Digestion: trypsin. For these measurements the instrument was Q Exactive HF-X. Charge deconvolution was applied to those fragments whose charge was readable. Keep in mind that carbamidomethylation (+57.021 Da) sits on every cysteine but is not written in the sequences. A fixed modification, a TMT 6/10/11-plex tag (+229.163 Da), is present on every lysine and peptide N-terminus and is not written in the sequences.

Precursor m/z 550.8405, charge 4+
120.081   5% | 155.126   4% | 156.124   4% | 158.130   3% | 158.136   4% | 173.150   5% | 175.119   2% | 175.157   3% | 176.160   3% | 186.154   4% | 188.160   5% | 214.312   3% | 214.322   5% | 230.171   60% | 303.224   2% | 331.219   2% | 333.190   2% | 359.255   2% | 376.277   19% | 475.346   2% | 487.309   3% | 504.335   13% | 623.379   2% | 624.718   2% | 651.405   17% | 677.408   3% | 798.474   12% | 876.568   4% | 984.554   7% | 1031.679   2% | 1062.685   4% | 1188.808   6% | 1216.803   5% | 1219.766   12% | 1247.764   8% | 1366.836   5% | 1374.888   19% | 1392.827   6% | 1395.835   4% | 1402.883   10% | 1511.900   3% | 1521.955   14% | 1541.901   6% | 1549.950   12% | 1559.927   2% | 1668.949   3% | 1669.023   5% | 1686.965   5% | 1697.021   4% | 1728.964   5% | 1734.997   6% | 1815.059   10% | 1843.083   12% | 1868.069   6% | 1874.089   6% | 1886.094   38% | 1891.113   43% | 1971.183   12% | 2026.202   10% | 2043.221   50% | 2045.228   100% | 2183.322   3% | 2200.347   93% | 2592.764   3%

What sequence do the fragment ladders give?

Taking the precursor at m/z 550.8405 with its charge of 4+, we get a neutral mass of 2199.333 Da.

From a start of water plus a proton (19.018), the y ions read from the C-terminal end:
y1 376.277: +357.259 = K(+229.16)
y2 504.335: +128.058 = Q
y3 651.405: +147.070 = F
y4 798.474: +147.069 = F
y5 984.554: +186.080 = W
From the last y ion up to MH+: 1215.79 = a stretch of undetermined residues

The b ions, taken from the N-terminus, build up from a proton (1.007):
b1 331.219: +330.212 = T with the terminal +229.16
b(n) 1216.803: +885.584 = a stretch of undetermined residues
b(n) 1402.883: +186.080 = W
b(n) 1549.950: +147.067 = F
b(n) 1697.021: +147.071 = F
From the last b ion to the whole peptide (MH+ - H2O): 485.31 = a gap (could be K(+229.16) + Q, in either order)

Result: T[885.584]WFFQK, incomplete where a mass is shown.

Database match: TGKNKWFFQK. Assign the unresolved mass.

885.584: GK(tmt)NK(tmt), 885.580 by calculation
Total: 2199.334 Da calculated, 2199.333 Da from the precursor.

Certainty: very strong, 99%
Interpreted peaks:
precursor: 2200.347
whole tag: 230.171
y1: 376.277
a6: 1374.888
y3: 651.405
a7: 1521.955
y2: 504.335
y4: 798.474
b7: 1549.950
b6: 1402.883
y5: 984.554
a5: 1188.808
a8: 1669.023
Imm-F: 120.081
b5: 1216.803
b8: 1697.021
y2-NH3: 487.309
b1: 331.219
a1: 303.224